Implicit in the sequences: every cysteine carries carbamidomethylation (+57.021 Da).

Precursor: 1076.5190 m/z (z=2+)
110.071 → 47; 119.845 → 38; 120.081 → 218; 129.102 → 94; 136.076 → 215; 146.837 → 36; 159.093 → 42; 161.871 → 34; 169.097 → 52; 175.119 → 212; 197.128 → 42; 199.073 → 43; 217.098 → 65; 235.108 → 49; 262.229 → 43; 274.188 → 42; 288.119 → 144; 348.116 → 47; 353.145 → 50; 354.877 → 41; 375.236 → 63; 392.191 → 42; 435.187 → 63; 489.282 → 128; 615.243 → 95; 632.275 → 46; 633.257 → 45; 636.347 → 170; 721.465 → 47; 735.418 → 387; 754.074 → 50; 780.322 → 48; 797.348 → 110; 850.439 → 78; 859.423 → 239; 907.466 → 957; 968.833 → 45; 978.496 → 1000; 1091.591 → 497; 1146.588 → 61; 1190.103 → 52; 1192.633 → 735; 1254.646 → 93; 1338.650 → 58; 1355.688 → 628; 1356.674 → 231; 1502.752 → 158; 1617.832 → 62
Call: FSEATNFYTLAGDVFNTVR, 0.99
Elemental formula: C98H142N24O31 | Calculated mass: 2151.0273 Da | Intensity explained: 81% | Bonds covered: 15 of 18 | Source protein: Intraflagellar transport protein 140 (Tb10.61.2260, Q388F5) | Organism: Trypanosoma brucei | Measured neutral mass: 2151.023 Da | Residues whose order the peaks leave open: F1-S2, E3-A4, T5-N6
Annotated peaks: imm(F) at 120.081; imm(Y) at 136.076; y1 at 175.119; b2-H2O at 217.098; b2 at 235.108; y2 at 274.188; internal SEA at 288.119; y3 at 375.236; b4 at 435.187; y4 at 489.282; b6-H2O at 632.275; b6-NH3 at 633.257; y5 at 636.347; y6 at 735.418; b7-NH3 at 780.322; b7 at 797.348; y7 at 850.439; y15 2+ at 859.423; y8 at 907.466; y9 at 978.496; y10 at 1091.591; y11 at 1192.633; y12 at 1355.688; y13 at 1502.752

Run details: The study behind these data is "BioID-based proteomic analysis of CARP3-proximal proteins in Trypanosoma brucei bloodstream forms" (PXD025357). The sample is from Trypanosoma brucei. Recorded for this sample: material: cells; time: bloodstream form. The digesting enzyme was trypsin. Data acquired on Q Exactive. Fragment m/z values are singly charged equivalents where a charge could be assigned, and as recorded otherwise.